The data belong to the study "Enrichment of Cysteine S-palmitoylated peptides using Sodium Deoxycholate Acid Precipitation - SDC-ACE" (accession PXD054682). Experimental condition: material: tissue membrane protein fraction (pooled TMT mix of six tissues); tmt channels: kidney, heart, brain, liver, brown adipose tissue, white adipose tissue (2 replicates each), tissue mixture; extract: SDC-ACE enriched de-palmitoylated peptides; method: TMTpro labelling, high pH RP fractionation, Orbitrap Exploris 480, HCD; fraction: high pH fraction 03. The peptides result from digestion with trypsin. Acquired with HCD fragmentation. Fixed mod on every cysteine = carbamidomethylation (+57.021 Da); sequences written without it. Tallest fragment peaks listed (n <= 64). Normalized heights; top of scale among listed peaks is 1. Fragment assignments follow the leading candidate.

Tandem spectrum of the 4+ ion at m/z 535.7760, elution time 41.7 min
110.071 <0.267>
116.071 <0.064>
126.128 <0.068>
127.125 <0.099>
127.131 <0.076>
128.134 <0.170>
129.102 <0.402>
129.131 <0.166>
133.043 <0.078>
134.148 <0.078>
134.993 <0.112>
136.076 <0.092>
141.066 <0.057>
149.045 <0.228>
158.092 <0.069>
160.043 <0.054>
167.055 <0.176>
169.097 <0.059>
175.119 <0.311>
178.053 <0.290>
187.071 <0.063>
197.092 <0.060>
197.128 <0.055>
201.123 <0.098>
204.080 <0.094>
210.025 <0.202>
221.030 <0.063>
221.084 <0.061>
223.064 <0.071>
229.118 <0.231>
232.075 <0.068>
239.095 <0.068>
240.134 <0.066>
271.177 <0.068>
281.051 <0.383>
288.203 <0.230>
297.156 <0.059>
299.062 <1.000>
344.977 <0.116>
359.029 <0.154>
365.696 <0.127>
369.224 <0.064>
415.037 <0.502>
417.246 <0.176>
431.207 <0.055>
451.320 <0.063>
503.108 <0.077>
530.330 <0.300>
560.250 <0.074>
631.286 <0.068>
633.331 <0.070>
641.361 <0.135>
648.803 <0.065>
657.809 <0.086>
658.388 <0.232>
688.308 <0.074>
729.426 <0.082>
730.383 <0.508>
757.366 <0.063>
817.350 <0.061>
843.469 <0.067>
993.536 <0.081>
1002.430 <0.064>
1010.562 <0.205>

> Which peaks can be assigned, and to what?
175.119 = y_1 | 530.330 = y_4 | 658.388 = y_5 | 288.203 = y_2 | 1010.562 = y_9 | 417.246 = y_3 | 641.361 = y_5-NH3 | 204.080 = a_2 | 657.809 = b_13++ | 729.426 = y_6 | 993.536 = y_9-NH3 | 133.043 = a_1 | 560.250 = b_5 | 688.308 = b_7 | 158.092 = y_1-NH3 | 232.075 = b_2 | 271.177 = y_2-NH3 | 631.286 = b_6 | 648.803 = b_13-H2O++ | 1002.430 = b_10 | 817.350 = b_8 | 297.156 = internal-PAQ | 431.207 = b_4

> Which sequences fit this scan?
CAKAEAGEGQKPSPAQLELR, 0.99